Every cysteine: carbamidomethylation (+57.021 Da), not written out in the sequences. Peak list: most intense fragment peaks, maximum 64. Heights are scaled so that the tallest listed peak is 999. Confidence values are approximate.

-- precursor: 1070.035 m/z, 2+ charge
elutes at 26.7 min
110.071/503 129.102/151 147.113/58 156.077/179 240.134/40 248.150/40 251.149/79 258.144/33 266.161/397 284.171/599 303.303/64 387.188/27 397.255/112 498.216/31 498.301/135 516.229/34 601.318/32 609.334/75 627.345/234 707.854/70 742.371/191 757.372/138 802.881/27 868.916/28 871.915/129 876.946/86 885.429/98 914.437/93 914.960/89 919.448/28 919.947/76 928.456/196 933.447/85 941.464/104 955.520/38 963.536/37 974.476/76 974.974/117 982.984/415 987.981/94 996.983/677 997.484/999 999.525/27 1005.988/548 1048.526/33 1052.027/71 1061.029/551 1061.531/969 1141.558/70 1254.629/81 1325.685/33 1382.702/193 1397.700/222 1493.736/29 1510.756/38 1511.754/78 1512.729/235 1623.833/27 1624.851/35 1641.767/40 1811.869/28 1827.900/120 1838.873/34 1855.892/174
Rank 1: KEEELQGALARGDDETLHK
Confidence in the match: secure, 99%
Elemental formula: C89H147N27O34
Calculated monoisotopic mass: 2138.0604 Da
Intensity explained: 83%
Bond coverage: 15 of 18
From protein: Myosin-10 (MYH10, P35580)
Precursor neutral mass: 2138.055 Da
Residues whose order the peaks leave open: A10-D13
Ion assignments:
110.071/503 [immonium H] 129.102/151 [y1-H2O] 147.113/58 [y1] 156.077/179 [?] 240.134/40 [b2-H2O] 248.150/40 [?] 251.149/79 [int LH] 258.144/33 [b2] 266.161/397 [y2-H2O] 284.171/599 [y2] 303.303/64 [?] 387.188/27 [b3] 397.255/112 [y3] 498.216/31 [b4-H2O] 498.301/135 [y4] 516.229/34 [b4] 601.318/32 [?] 609.334/75 [y5-H2O] 627.345/234 [y5] 707.854/70 [?] 742.371/191 [y6] 757.372/138 [b6] 802.881/27 [?] 868.916/28 [?] 871.915/129 [b16++] 876.946/86 [y16++] 885.429/98 [b8] 914.437/93 [?] 914.960/89 [?] 919.448/28 [b17-H2O++] 919.947/76 [b17-NH3++] 928.456/196 [b17++] 933.447/85 [?] 941.464/104 [y17++] 955.520/38 [?] 963.536/37 [?] 974.476/76 [?] 974.974/117 [?] 982.984/415 [?] 987.981/94 [b18-H2O++] 996.983/677 [b18++] 997.484/999 [y18-NH3++] 999.525/27 [?] 1005.988/548 [y18++] 1048.526/33 [?] 1052.027/71 [?] 1061.029/551 [precursor-H2O++] 1061.531/969 [precursor-NH3++] 1141.558/70 [y10] 1254.629/81 [?] 1325.685/33 [y12] 1382.702/193 [y13] 1397.700/222 [b13] 1493.736/29 [y14-NH3] 1510.756/38 [y14] 1511.754/78 [?] 1512.729/235 [b14] 1623.833/27 [y15] 1624.851/35 [?] 1641.767/40 [b15] 1811.869/28 [?] 1827.900/120 [a17] 1838.873/34 [b17-NH3] 1855.892/174 [b17]

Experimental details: The sample was taken from Homo sapiens. Conditions of this sample: strain: HEK293; material: cells; extract: total proteome; method: SILAC labelling; fraction: 07. Peptides were generated by digestion with trypsin. Method used for fragmentation: HCD.